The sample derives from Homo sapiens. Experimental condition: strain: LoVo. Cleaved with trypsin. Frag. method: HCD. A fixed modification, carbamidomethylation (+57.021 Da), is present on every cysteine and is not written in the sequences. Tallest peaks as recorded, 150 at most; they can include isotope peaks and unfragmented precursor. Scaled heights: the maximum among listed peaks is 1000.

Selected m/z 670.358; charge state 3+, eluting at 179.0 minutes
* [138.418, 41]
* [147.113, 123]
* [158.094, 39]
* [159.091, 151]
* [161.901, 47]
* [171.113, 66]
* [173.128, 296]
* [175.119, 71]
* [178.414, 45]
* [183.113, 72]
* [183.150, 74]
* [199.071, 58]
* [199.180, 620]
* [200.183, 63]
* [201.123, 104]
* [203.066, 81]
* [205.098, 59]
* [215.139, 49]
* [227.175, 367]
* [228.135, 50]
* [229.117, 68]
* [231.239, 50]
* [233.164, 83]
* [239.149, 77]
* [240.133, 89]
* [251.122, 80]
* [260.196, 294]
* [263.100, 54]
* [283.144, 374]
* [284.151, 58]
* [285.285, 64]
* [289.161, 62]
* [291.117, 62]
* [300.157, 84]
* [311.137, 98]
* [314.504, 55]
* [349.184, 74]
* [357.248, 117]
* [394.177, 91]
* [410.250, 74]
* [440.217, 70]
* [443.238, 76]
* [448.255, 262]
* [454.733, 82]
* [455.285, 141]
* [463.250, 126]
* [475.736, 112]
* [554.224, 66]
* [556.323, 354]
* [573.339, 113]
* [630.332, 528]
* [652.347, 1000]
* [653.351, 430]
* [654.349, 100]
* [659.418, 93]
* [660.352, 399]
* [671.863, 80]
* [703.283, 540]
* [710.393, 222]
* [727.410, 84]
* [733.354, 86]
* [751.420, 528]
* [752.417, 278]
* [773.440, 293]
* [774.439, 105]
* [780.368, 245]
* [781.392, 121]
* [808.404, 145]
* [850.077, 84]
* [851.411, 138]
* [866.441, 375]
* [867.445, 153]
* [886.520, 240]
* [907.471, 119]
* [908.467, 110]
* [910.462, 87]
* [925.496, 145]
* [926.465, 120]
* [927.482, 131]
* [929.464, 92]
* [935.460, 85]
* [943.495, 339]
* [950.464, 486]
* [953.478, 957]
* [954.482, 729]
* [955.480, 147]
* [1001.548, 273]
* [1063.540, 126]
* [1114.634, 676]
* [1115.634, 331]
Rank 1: KQWLK(+43.01)ESISDVGFGMLK
Probability: 85%
Also possible: (+43.01)-KQWLKESISDVGFGMLK 10%
Elemental formula: C91H145N23O26S
Monoisotopic mass: 2008.0452 Da
Cleavages seen: 11 of 16
From protein: Alkyldihydroxyacetonephosphate synthase, peroxisomal (AGPS, O00116)
Location: 624-640
Peak labels (first sequence): 147.113 -> y1 +K; 260.196 -> y2 +L; 448.255 -> y4 +GM; 652.347 -> y6 +GF; 751.420 -> y7 +V; 866.441 -> y8 +D; 953.478 -> y9 +S; 443.238 -> b3 +KQW; 556.323 -> b4 +L; 727.410 -> b5 +K(+43.01); 943.495 -> b7 +ES; 781.392 -> b13 2+; 935.460 -> y9-H2O; 239.149 -> b2-H2O; 240.133 -> b2-NH3; 710.393 -> b5-NH3; 925.496 -> b7-H2O; 926.465 -> b7-NH3; 463.250 -> b7-H2O 2+; 159.091 -> Imm-W; 653.351 -> y6 isotope; 654.349 -> y6 2nd isotope; 752.417 -> y7 isotope; 867.445 -> y8 isotope; 954.482 -> y9 isotope; 955.480 -> y9 2nd isotope